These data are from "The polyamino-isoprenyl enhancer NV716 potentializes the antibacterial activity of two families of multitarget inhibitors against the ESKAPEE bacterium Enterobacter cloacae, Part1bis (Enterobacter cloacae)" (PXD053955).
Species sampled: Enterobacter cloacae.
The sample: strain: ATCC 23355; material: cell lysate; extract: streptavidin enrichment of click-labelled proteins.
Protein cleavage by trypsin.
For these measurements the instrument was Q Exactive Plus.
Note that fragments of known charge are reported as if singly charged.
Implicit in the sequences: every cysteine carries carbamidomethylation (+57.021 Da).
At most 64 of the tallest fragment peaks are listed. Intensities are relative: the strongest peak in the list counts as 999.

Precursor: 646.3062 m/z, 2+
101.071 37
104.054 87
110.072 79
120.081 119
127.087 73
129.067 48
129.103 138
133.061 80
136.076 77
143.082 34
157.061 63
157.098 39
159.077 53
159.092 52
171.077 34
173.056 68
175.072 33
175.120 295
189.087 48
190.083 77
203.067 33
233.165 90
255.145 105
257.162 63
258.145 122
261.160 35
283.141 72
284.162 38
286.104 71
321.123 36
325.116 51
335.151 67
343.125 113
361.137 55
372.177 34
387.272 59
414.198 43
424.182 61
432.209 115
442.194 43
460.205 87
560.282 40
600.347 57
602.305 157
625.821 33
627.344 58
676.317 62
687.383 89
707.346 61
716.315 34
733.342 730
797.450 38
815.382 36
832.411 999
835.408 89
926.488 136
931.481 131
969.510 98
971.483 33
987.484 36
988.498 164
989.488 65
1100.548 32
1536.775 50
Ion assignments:
ion	m/z
y1 +R	175.120
y2 +C	335.151
y5 +NNI	676.317
y6 +G	733.342
y7 +V	832.411
y8 +V	931.481
y9 +G	988.498
b2 +N[Deamidated]S	203.067
b4 +TG	361.137
b5 +V	460.205
y6-NH3	716.315
y7-NH3	815.382
y9-NH3	971.483
b3-H2O	286.104
b4-H2O	343.125
b5-H2O	442.194
a2	175.072
a5	432.209
int GV-CO	129.103
int GV	157.098
int TG	159.077
int ST-H2O	171.077
int ST	189.087
int TGV	258.145
Ranking:
- N[Deamidated]STGVVGNNICR (confident, 99%)
Modified residues: deamidation on N1 | Calculated mass: 1290.5986 Da | Precursor mass error: -0.6 ppm | Intensity explained: 57% | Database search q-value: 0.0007 | From protein: DNA (cytosine-5-)-methyltransferase (HWQ14_02125, A0A7H8U9X6) | Protein positions: 236-247 | Organism: Enterobacter cloacae